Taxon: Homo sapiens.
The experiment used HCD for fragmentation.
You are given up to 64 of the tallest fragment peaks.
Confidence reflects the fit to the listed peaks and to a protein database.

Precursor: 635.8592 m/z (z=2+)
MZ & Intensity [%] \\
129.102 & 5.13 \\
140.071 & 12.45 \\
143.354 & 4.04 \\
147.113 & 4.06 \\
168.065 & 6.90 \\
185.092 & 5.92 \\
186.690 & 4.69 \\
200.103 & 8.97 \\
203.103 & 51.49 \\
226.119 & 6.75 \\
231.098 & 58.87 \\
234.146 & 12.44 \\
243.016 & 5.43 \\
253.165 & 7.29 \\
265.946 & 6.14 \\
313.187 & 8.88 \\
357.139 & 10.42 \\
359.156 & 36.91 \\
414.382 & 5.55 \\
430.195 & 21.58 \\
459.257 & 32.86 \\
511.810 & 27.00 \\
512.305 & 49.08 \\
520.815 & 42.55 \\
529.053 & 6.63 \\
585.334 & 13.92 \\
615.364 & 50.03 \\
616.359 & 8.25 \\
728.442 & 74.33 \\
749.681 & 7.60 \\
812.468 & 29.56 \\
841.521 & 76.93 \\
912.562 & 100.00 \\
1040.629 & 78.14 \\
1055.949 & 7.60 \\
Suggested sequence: TEQALLRPQSK (confidence 99%)
Modifications: none; Molecular formula: C54H95N17O18; Theoretical neutral mass: 1269.7041 Da; Explained intensity: 89%; Cleavages seen: 9 of 10; Protein: Pleckstrin homology domain-containing family A member 1 (PLEKHA1, Q9HB21); Location: 371-381; Neutral mass: 1269.704 Da
What each peak is:
m/z 129.102: y1-H2O
m/z 147.113: y1
m/z 200.103: int(QA)
m/z 203.103: a2
m/z 226.119: int(PQ)
m/z 231.098: b2
m/z 234.146: y2
m/z 313.187: int(QAL)
m/z 359.156: b3
m/z 430.195: b4
m/z 459.257: y4
m/z 511.810: y9-H2O 2+
m/z 512.305: y9-NH3 2+
m/z 520.815: y9 2+
m/z 585.334: y10 2+
m/z 615.364: y5
m/z 728.442: y6
m/z 812.468: b7
m/z 841.521: y7
m/z 912.562: y8
m/z 1040.629: y9